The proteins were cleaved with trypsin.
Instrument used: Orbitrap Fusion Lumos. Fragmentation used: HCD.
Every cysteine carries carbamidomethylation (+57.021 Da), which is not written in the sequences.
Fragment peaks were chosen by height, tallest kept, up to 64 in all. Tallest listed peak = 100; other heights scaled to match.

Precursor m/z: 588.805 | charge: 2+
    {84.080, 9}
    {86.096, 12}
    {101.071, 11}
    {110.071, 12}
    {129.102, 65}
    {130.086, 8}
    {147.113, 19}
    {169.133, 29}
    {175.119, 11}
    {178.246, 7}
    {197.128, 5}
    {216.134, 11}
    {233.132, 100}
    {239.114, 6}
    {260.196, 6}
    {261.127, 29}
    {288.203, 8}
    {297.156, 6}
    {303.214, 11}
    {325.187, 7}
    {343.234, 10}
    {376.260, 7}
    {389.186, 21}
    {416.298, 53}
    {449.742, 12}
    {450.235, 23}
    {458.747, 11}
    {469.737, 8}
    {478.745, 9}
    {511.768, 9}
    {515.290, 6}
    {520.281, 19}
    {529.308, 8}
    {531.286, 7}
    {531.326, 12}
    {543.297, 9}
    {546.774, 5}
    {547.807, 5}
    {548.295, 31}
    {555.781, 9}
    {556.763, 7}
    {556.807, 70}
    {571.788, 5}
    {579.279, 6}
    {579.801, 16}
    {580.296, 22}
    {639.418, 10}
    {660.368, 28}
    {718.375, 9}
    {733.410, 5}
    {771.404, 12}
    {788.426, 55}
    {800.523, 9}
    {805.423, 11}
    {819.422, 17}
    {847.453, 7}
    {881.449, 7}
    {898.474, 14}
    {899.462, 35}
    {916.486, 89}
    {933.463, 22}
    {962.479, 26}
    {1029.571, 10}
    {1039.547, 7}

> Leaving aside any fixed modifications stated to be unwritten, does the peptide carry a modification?
Yes, modified as follows: oxidation on M1.

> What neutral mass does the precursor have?
Using (m/z − 1.00728) × 2, the mass is 1175.595 Da.

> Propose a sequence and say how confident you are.
- M[Oxidation]IQQEDIRK: almost certain

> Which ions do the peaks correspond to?
Imm-K-NH3	84.080
Imm-L/I	86.096
Imm-Q	101.071
y1-H2O	129.102
y1-NH3	130.086
y1	147.113
b2-CH4SO	197.128
a2	233.132
b2	261.127
y2	303.214
b3-CH4SO	325.187
b3	389.186
y3	416.298
y7-H2O 2+	449.742
y7-NH3 2+	450.235
y7 2+	458.747
y8 2+	515.290
y4	531.326
parent-CH4SO 2+	556.807
parent-H2O 2+	579.801
parent-NH3 2+	580.296
y5	660.368
y6-NH3	771.404
y6	788.426
y7-H2O	898.474
y7-NH3	899.462
y7	916.486
y8	1029.571

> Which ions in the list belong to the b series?
b2 and b3.